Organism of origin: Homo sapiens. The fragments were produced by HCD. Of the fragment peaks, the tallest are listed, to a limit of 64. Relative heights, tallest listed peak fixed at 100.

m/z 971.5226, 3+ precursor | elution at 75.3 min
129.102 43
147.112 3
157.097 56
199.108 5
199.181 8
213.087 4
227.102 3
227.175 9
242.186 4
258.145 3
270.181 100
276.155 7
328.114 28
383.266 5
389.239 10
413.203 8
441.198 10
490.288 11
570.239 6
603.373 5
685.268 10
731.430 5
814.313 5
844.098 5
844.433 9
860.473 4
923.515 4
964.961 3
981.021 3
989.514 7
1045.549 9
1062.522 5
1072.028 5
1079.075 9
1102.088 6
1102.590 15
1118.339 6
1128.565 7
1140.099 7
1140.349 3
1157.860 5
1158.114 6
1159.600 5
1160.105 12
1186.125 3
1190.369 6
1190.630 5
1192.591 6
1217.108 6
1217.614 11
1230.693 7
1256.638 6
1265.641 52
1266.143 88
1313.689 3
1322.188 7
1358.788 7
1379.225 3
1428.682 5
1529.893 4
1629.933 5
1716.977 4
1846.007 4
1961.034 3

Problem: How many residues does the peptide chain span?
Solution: The peptide is 25 residues long.

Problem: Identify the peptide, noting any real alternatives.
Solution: (+43.01)-ILLPDDIEDESTGLKKIEEQLTLEK
Estimated probability: 90%

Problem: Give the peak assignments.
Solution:
mz,ion
129.102,a1
147.112,y1
157.097,b1
199.181,internal LL-CO
213.087,internal PD
227.175,internal LL
242.186,a2
258.145,y2-H2O
270.181,b2
276.155,y2
328.114,internal PDD
383.266,b3
389.239,y3
441.198,internal LPDD
490.288,y4
570.239,internal PDDIE
603.373,y5
685.268,internal PDDIED
731.430,y6
844.098,y22+++
844.433,y22+++ M+1
860.473,y7
923.515,y16++
981.021,y17++
989.514,y8
1045.549,y18++
1102.088,y19++
1102.590,y9
1159.600,y20++
1160.105,y20++ M+1
1217.108,y21++
1217.614,y21++ M+1
1230.693,y10
1256.638,y22-H2O++
1265.641,y22++
1266.143,y22++ M+1
1322.188,y23++
1358.788,y11
1629.933,y14
1716.977,y15
1846.007,y16
1961.034,y17